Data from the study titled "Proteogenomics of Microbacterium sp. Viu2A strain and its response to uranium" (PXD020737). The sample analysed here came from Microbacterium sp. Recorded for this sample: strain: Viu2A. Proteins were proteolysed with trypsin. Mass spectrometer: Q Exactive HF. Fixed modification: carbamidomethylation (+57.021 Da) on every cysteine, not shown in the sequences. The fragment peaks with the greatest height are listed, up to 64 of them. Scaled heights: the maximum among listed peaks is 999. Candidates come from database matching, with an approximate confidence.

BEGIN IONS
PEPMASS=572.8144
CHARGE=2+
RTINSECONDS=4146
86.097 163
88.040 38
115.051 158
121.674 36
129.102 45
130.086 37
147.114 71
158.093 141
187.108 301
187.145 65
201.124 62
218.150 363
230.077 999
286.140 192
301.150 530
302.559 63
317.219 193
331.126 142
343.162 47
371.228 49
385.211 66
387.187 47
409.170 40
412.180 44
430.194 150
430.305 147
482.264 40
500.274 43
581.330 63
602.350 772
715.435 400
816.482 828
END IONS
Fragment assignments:
b(3): 230.077
y(8): 816.482
y(6): 602.350
y(7): 715.435
y(2): 218.150
y(3): 317.219
int IGD: 286.140
imm L/I: 86.097
b(2): 115.051
b(5): 430.194
y(4): 430.305
y(1): 147.114
int GDLV: 385.211
y(2)-NH3: 201.124
int VTIG: 371.228
int TIGD: 387.187
y(1)-H2O: 129.102
b(5)-H2O: 412.180
imm D: 88.040
y(1)-NH3: 130.086
Sequence: GGDVTIGDLVAK, very high, 99%
Elemental formula: C49H85N13O18
Mass error: +0.6 ppm
Matched intensity: 76%
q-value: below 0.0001
Precursor neutral mass: 1143.614 Da